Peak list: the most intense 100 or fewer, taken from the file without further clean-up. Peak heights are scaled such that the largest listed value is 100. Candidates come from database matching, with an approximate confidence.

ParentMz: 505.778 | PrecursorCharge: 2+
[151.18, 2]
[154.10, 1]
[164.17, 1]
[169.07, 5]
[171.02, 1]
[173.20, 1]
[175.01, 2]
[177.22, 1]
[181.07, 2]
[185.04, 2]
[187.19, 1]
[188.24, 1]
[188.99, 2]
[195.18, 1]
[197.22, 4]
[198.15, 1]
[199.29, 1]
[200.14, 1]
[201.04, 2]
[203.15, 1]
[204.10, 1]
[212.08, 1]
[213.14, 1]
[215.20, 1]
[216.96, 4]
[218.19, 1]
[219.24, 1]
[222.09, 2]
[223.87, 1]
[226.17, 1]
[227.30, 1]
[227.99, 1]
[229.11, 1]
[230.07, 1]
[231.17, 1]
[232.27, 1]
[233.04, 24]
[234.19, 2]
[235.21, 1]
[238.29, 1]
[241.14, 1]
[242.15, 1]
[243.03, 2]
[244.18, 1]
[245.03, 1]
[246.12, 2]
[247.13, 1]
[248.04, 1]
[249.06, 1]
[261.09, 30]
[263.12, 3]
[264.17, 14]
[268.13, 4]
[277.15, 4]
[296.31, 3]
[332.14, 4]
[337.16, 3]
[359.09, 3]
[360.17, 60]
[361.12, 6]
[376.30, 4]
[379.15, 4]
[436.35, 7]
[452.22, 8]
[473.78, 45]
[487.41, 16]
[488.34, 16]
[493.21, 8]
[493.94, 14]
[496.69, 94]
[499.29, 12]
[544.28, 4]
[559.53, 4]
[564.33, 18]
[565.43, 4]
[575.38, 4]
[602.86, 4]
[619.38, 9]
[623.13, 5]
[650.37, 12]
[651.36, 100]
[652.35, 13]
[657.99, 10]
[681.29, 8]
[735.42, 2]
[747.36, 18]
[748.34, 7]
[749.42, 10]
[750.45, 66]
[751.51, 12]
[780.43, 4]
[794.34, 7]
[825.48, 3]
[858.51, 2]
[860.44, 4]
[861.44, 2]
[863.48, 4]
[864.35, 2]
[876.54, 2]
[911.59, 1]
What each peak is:
mz,ion
264.17,y2
379.15,y3
436.35,y4
564.33,y6
651.36,y7
750.45,y8
863.48,y9
261.09,b2
360.17,b3
575.38,b6
747.36,b8
860.44,b9
243.03,b2-H2O
233.04,a2
332.14,a3
496.69,precursor-H2O++
361.12,b3 isotope
565.43,y6 isotope
652.35,y7 isotope
748.34,b8 isotope
751.51,y8 isotope
861.44,b9 isotope
864.35,y9 isotope
Proposed peptide: M[Oxidation]LVSGAGDIK[Label:2H(4)] (almost certain)
Modified residues: oxidation on M1 and a SILAC label on K10
Chemical formula: C42H71[2H]4N11O15S
Intensity explained: 63%
Bonds covered: 8 of 9
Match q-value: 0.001

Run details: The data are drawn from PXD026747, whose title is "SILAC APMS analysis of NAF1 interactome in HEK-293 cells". Derived from Homo sapiens. Sample conditions: strain: Flp-In T-REx 293; material: cells; time: 3 h induction. The proteins had been digested by trypsin. Acquired on LTQ Orbitrap Elite. Expect fragment mass errors of up to 0.5 m/z.